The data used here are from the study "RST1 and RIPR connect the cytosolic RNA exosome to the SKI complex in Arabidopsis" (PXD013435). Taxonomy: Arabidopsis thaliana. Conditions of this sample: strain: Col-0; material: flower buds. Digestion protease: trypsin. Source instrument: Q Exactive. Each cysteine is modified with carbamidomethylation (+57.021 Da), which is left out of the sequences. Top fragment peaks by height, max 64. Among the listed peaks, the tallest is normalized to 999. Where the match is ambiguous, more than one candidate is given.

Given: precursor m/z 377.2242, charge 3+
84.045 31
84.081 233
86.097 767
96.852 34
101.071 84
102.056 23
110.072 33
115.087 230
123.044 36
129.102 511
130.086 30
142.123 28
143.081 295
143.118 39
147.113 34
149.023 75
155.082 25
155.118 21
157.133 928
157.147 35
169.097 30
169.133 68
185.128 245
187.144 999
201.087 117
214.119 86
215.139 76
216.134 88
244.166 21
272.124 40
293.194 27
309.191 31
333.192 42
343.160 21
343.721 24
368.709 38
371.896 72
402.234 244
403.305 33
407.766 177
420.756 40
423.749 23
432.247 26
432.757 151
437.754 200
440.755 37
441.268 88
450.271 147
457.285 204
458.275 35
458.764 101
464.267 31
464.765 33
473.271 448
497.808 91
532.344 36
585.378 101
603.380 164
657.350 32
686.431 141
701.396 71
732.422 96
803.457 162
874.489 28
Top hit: AIAAAEAEKKK
Confidence: high, 99%
Mods: none
Elemental formula: C49H88N14O16
Theoretical neutral mass: 1128.6503 Da
Explained intensity: 62%
Cleavages seen: 8 of 10
Measured neutral mass: 1128.651 Da
Residues the ladder does not order: A1-I2
Identified fragments: 157.133 -> a2, 86.097 -> Imm-L/I, 129.102 -> y1-H2O, 473.271 -> y9(2+), 143.081 -> internal AA, 185.128 -> b2, 402.234 -> y7(2+), 84.081 -> Imm-K-NH3, 115.087 -> internal AA-CO, 437.754 -> y8(2+), 603.380 -> y5, 803.457 -> y7, 201.087 -> internal AE, 585.378 -> y5-H2O, 732.422 -> y6, 214.119 -> internal AAA, 272.124 -> internal AAE, 532.344 -> y4, 147.113 -> y1, 403.305 -> y3, 464.765 -> y9-H2O(2+) 13C, 464.267 -> y9-H2O(2+), 309.191 -> b4-H2O, 84.045 -> Imm-E-H2O, 130.086 -> y1-NH3, 874.489 -> y8, 293.194 -> y5-H2O(2+), 102.056 -> Imm-E, 343.160 -> internal AAAE